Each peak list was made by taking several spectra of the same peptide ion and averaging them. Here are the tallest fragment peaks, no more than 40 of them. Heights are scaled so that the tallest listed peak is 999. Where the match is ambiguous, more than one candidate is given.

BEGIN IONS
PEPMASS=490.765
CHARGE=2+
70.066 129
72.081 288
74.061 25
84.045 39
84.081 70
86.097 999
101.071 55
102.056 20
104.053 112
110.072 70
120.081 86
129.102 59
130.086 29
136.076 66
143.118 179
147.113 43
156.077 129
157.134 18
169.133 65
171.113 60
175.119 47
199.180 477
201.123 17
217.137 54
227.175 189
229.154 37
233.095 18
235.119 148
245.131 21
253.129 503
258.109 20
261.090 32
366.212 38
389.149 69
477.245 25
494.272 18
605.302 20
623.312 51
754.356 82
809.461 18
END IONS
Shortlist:
1. LLMEQLPH (99%)
Modified residues: none; Elemental formula: C44H73N11O12S; Calculated monoisotopic mass: 979.5161 Da; Intensity explained: 75%; Bond coverage: 6 of 7; Source protein: NADH-quinone oxidoreductase subunit F (nuoF, P31979); Stretches of unproven order: none
Interpreted peaks:
- immonium P, 70.066
- immonium E-H2O, 84.045
- immonium L/I, 86.097
- immonium Q, 101.071
- immonium E, 102.056
- immonium M, 104.053
- immonium H, 110.072
- y1, 156.077
- a2, 199.180
- int(LM-CO), 217.137
- b2, 227.175
- int(ME-CO), 233.095
- y2-H2O, 235.119
- int(LM), 245.131
- y2, 253.129
- int(EQ), 258.109
- int(ME), 261.090
- y3, 366.212
- int(MEQ), 389.149
- y4-NH3, 477.245
- y4, 494.272
- y5-H2O, 605.302
- y5, 623.312
- y6, 754.356

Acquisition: The sample comes from Escherichia coli. Fragmentation | HCD.